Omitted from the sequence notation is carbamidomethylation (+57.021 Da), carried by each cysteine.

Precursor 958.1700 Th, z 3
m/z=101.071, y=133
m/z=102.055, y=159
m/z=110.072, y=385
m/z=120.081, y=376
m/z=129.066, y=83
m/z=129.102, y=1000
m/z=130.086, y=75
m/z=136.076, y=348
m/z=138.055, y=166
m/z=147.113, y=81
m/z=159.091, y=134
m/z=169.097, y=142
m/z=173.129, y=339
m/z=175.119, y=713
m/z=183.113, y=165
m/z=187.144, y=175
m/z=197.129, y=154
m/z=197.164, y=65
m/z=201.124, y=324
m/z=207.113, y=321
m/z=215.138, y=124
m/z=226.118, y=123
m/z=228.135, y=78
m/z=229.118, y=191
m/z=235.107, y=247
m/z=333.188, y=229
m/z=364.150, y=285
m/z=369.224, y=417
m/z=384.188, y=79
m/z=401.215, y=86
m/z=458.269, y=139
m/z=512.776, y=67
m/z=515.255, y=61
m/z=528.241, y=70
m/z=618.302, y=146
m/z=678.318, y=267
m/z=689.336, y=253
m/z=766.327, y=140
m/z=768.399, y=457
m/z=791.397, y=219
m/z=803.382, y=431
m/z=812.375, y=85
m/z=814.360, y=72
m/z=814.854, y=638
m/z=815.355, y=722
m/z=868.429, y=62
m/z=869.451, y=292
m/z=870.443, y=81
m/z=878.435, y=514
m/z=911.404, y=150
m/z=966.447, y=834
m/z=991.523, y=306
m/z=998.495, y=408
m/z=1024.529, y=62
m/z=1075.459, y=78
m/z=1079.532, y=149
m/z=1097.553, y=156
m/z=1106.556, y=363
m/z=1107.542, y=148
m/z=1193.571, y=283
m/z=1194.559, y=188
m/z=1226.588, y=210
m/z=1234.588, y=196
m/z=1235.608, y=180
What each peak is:
mz,ion
101.071,immonium Q
102.055,immonium E
110.072,immonium H
136.076,immonium Y
175.119,y1
384.188,y3-NH3
401.215,y3
512.776,b9++
515.255,y4
678.318,y5
791.397,y6
868.429,y15++
878.435,y7
991.523,y8
1024.529,b9
1106.556,y9
1234.588,y10
Candidate: KIEHETGTKITISSLQDLSIYNPER (0.90)
Error: -3.4 ppm; Explained intensity: 26%; Bonds covered: 11 of 24; Taxon: Homo sapiens

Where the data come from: The sample derives from Homo sapiens. Experimental condition: material: fibroblast cells; treatment: interleukin 1-beta; extract: nuclear protein fraction; method: data-dependent LC-MS/MS, Q Exactive, label-free. Proteins were cut into peptides with trypsin. Precursor fragmentation: HCD.